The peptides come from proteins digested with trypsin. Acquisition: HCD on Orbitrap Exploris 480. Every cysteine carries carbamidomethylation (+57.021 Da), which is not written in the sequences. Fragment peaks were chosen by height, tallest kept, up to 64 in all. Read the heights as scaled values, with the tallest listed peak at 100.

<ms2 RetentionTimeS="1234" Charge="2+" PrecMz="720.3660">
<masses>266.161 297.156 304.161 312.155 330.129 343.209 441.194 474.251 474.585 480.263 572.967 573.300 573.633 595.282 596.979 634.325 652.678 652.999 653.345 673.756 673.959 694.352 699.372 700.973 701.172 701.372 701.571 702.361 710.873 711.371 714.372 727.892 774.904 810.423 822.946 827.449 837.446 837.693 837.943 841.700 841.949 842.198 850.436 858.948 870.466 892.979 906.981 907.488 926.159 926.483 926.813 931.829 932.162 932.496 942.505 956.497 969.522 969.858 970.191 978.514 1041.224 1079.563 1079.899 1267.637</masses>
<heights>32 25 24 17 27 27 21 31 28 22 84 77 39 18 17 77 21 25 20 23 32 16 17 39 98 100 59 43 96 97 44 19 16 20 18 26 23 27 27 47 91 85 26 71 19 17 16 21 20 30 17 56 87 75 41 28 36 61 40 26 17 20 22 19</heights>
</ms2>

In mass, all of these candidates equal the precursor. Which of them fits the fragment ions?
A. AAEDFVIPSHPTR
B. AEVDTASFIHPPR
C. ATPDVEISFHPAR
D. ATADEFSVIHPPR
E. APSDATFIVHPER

It's C: ATPDVEISFHPAR. Count the b and y ions that match: 1 for A, 0 for B, 7 for C, 2 for D and 1 for E.

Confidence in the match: 99%
Labelled peaks:
343.209	y3
480.263	y4
595.282	b6-H2O
634.325	y11 2+
711.371	p-H2O 2+
714.372	y6
810.423	y7-NH3
827.449	y7
956.497	y8
1267.637	y11